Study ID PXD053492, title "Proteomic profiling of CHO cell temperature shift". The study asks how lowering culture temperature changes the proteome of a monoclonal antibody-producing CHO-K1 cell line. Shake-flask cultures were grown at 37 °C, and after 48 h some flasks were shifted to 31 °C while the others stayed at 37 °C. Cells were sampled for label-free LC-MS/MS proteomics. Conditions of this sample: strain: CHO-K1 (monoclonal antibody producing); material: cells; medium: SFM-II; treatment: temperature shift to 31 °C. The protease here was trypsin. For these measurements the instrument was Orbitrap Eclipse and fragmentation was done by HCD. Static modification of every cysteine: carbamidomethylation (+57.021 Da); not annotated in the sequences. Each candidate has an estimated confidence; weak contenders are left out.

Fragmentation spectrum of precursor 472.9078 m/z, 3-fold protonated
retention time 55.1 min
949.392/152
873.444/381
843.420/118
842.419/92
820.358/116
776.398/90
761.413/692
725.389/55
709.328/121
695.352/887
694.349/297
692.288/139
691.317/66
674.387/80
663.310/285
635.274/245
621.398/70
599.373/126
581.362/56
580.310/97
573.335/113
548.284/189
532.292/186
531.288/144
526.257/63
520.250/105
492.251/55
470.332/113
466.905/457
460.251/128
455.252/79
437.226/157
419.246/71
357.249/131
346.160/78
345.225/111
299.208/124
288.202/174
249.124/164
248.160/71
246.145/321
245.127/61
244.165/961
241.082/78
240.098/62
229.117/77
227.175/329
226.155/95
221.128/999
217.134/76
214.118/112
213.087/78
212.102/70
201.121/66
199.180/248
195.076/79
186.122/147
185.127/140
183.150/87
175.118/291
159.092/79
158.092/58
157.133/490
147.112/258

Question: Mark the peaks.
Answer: {"158.092": "y1-NH3", "175.118": "y1", "240.098": "b2-H2O", "241.082": "b2-NH3", "288.202": "y2", "419.246": "y3", "437.226": "y7^2", "466.905": "prec-H2O^3", "526.257": "b5-H2O", "548.284": "y4", "580.310": "y10^2", "663.310": "y5", "776.398": "y6", "873.444": "y7"}

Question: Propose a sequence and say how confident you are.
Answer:
* QETGKPLDEMLR [very strong]